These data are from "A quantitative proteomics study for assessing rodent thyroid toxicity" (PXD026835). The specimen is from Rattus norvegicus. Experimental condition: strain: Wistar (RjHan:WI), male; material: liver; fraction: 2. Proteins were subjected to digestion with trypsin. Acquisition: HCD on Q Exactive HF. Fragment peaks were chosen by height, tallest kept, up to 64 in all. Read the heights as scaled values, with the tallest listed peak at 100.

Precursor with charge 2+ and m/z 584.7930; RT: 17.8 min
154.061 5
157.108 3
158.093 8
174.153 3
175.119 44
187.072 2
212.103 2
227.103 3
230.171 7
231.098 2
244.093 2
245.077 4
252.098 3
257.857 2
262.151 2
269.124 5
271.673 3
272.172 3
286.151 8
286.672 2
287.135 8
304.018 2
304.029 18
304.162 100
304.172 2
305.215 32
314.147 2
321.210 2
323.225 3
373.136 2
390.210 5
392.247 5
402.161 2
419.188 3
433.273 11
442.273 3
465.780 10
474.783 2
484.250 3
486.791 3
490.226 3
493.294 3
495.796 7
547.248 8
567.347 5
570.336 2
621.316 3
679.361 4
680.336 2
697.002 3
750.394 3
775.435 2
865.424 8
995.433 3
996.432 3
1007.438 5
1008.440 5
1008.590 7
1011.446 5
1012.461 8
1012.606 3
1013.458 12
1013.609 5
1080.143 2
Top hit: (tmtpro)-STEGADER
Reliability: almost certain, 99%
Modifications: a TMTpro tag on the N-terminus
Elemental formula: C40[13C]7H78N12[15N]2O20
Mass error: +1.9 ppm
Share of listed intensity explained: 57%
Order not fixed by the main ion series: none
Assignments: y_2 = 304.16 | y_1 = 175.12 | intact tag = 305.22 | y_5 = 547.25 | y_1-NH3 = 158.09 | y_2-H2O = 286.15 | y_2-NH3 = 287.14 | b_6 = 865.42 | b_1 = 392.25 | internal DE = 245.08 | b_4 = 679.36 | y_4 = 490.23 | b_5 = 750.39 | b_2 = 493.29 | y_1-H2O = 157.11 | y_3 = 419.19 | internal EGAD = 373.14 | y_3-NH3 = 402.16 | internal EG = 187.07 | internal GAD = 244.09 | internal TE = 231.10